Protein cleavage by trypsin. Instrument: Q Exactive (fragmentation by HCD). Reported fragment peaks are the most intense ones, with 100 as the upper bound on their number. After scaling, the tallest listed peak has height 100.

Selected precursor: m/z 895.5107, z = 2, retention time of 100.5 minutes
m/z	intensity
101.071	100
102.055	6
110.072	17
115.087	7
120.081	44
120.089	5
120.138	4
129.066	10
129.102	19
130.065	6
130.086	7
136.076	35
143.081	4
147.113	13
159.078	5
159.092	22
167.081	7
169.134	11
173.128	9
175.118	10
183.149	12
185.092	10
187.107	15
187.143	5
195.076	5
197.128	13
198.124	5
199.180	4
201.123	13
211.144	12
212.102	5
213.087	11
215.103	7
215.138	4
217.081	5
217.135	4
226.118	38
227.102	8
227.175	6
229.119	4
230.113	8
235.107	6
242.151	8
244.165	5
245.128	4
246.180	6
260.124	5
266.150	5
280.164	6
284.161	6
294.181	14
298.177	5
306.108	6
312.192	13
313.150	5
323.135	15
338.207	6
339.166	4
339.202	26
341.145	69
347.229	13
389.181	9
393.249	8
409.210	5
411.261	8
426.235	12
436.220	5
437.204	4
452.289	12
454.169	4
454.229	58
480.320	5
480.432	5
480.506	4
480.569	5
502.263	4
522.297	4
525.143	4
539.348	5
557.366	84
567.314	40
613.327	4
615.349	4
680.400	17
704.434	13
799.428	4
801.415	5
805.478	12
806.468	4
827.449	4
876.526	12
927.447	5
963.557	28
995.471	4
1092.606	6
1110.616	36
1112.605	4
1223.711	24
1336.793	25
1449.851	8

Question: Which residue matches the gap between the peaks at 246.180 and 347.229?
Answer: With a residue mass of 101.048, threonine (T) matches the gap of 101.049.

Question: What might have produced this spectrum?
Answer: DPQILLFSATFPLTVK
Probability: 99%

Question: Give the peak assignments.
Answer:
* 101.071 = immonium Q
* 120.081 = immonium F
* 129.102 = y1-H2O
* 130.086 = y1-NH3
* 147.113 = y1
* 159.078 = int. SA
* 173.128 = int. TV-CO
* 183.149 = int. PL-CO
* 185.092 = a2
* 187.143 = int. LT-CO
* 195.076 = b2-H2O
* 197.128 = int. LT-H2O
* 198.124 = int. PQ-CO
* 199.180 = int. IL-CO
* 201.123 = int. TV
* 211.144 = int. PL
* 213.087 = b2
* 215.138 = int. LT
* 217.135 = int. FP-CO
* 226.118 = int. PQ
* 227.175 = int. IL
* 235.107 = int. FS
* 242.151 = int. QI
* 245.128 = int. FP
* 246.180 = y2
* 260.124 = int. SAT
* 294.181 = int. PLT-H2O
* 312.192 = int. PLT
* 313.150 = a3
* 323.135 = b3-H2O
* 339.202 = int. PQI
* 341.145 = b3
* 347.229 = y3
* 411.261 = int. PLTV
* 426.235 = a4
* 436.220 = b4-H2O
* 437.204 = b4-NH3
* 452.289 = int. PQIL
* 454.229 = b4
* 539.348 = y5-H2O
* 557.366 = y5
* 567.314 = b5
* 680.400 = b6
* 704.434 = y6
* 805.478 = y7
* 876.526 = y8
* 963.557 = y9
* 1092.606 = y10-H2O
* 1110.616 = y10
* 1223.711 = y11
* 1336.793 = y12
* 1449.851 = y13

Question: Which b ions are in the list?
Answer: b2, b3, b4, b5 and b6.

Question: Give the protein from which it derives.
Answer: ATP-dependent RNA helicase me31b (me31B, P23128), residues 231 to 246.